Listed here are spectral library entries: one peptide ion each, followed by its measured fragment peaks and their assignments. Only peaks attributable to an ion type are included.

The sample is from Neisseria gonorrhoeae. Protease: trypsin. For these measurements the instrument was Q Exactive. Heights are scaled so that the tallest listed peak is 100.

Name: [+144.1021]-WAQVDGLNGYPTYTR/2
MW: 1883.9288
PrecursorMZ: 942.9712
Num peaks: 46
136.076 4 imm Y
145.109 24 cleaved tag
158.093 2 y1-NH3
171.113 2 internal-GL
175.119 10 y1
200.104 2 internal-AQ
237.123 1 internal-TY-CO
259.140 4 y2-NH3
265.118 2 internal-TY
276.166 3 y2
303.195 5 a1
331.189 25 b1
344.161 4 internal-YPT-H2O
362.170 3 internal-YPT
374.233 1 a2
402.225 11 b2
422.203 3 y3-NH3
439.230 5 y3
463.216 1 internal-PTYT
502.290 15 a3
523.250 2 y4-NH3
530.285 44 b3
601.359 4 a4
619.321 1 y5-H2O
620.304 16 y5-NH3
629.354 17 b4
637.330 29 y5
727.354 2 b5-NH3
744.380 18 b5
769.365 1 y14-NH3++
783.364 1 y6-NH3
857.412 15 y7
896.475 3 b7-H2O
954.433 5 y8-NH3
971.454 20 y8
1028.532 1 b8
1084.540 6 y9
1124.540 7 y10-NH3
1141.564 100 y10
1256.591 49 y11
1355.661 18 y12
1465.713 2 y13-H2O
1466.697 13 y13-NH3
1483.712 14 y13
1537.736 4 y14-NH3
1554.755 56 y14
Assignment confidence: very strong

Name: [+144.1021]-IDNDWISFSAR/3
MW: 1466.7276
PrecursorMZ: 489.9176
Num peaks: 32
112.087 2 imm R-NH3
120.081 16 imm F
145.108 16 cleaved tag
158.092 8 y1-NH3
159.077 5 internal-SA
159.092 47 imm W
173.129 1 internal-IS-CO
175.119 19 y1
201.124 2 internal-IS
207.113 20 internal-SF-CO
217.097 1 internal-SF-H2O
229.130 5 y2-NH3
230.198 5 a1
235.108 9 internal-SF
246.156 3 y2
258.193 7 b1
304.129 6 internal-SFS-H2O
316.161 7 y3-NH3
322.140 4 internal-SFS
333.188 10 y3
373.220 15 b2
459.269 4 a3
463.233 1 y4-NH3
480.256 14 y4
487.264 16 b3
549.278 2 y5-H2O
550.267 4 y5-NH3
567.288 93 y5
602.289 100 b4
680.372 22 y6
760.374 15 a5
788.366 7 b5
Assignment confidence: very strong

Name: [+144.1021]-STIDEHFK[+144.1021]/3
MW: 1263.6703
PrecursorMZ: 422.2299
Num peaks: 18
110.072 100 imm H
120.081 15 imm F
145.109 43 cleaved tag
204.146 6 a1
232.140 10 b1
274.187 9 y1-NH3
291.214 99 y1
315.176 6 b2-H2O
333.187 19 b2
418.277 11 a3
428.260 4 b3-H2O
438.282 96 y2
446.273 11 b3
561.300 54 b4
575.344 26 y3
686.370 6 y4-H2O
690.341 13 b5
819.416 3 y5
Assignment confidence: very strong